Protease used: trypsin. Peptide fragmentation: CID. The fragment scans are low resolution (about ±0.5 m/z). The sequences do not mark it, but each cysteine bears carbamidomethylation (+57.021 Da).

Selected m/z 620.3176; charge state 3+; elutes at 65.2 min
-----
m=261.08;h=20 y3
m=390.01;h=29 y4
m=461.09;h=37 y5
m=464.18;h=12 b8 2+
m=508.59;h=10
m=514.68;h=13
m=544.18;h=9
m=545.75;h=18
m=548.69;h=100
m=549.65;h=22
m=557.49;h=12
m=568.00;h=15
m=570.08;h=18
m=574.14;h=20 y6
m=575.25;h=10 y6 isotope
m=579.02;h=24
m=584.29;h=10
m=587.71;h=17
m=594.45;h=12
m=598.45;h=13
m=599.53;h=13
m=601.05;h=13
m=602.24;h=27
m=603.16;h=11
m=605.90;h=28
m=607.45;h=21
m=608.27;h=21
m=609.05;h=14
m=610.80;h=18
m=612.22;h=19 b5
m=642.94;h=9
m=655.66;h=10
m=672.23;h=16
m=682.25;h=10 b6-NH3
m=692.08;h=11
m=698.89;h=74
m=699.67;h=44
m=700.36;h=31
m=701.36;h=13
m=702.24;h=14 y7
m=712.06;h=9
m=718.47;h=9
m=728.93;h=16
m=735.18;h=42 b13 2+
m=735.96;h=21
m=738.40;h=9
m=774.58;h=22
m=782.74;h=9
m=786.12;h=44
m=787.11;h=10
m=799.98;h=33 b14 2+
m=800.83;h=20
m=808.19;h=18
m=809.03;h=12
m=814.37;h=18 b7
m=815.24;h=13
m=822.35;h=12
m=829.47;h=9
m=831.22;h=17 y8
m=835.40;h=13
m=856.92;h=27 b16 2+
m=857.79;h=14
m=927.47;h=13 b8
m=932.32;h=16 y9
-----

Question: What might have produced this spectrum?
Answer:
* LQQEISDLTEQIAEGGK 99%

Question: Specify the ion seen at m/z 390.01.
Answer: The ion at m/z 390.01 is y4, corresponding to the last 4 residues (EGGK), charge 1+.

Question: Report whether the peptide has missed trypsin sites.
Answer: Count: 0.